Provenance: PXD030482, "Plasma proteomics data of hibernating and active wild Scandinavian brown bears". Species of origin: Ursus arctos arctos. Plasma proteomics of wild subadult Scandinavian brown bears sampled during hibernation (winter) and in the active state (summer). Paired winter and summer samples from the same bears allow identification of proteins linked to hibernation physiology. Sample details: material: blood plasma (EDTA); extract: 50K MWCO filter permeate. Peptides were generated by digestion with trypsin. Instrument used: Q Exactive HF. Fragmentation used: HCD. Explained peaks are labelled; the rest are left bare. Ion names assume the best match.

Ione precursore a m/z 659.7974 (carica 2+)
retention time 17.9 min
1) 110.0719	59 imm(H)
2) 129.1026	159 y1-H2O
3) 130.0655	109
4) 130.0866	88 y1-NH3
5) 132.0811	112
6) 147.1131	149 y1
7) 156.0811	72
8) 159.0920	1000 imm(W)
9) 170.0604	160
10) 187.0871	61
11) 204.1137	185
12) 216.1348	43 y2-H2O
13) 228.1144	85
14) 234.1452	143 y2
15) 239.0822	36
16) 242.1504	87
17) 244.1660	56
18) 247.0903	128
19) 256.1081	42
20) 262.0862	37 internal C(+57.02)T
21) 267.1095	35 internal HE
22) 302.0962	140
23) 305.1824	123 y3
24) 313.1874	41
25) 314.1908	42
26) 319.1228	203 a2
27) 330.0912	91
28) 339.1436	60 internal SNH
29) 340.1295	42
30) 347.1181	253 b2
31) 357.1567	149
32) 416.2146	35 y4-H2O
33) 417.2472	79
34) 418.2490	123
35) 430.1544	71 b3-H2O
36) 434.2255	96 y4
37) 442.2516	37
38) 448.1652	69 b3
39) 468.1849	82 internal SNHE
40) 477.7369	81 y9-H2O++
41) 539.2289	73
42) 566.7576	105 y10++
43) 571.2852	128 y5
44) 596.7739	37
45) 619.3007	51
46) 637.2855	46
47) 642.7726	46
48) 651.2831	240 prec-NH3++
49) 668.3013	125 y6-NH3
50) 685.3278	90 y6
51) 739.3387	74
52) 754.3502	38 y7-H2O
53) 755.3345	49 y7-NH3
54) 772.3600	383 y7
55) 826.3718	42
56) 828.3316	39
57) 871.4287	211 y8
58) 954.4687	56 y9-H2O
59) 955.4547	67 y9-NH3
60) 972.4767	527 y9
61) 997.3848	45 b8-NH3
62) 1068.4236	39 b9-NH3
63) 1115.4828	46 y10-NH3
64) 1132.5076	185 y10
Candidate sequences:
1) WC(+57.02)TVSNHEASK (99%)
Mods: carbamidomethylation on C2; Formula: C55H83N17O19S; Calculated mass: 1317.5772 Da; Precursor mass error: +2.3 ppm; Bonds covered: 10 of 10; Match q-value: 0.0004; Precursor neutral mass: 1317.580 Da; Stretches of unproven order: none